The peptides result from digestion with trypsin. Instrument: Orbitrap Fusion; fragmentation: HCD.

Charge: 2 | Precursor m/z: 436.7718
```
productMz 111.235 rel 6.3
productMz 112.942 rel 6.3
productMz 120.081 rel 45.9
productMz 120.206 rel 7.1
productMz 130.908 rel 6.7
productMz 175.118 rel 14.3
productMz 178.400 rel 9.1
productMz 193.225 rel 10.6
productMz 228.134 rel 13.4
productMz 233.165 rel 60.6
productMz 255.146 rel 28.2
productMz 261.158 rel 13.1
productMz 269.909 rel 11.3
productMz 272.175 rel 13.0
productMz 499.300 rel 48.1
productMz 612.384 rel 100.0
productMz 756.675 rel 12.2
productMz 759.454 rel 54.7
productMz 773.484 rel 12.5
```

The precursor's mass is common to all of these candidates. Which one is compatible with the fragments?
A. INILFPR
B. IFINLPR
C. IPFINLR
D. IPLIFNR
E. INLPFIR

B, which is IFINLPR.

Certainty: secure, 99%
Assigned peaks:
mz,ion
120.081,Imm-F
175.118,y1
228.134,internal IN
233.165,a2
255.146,y2-NH3
261.158,b2
272.175,y2
499.300,y4
612.384,y5
759.454,y6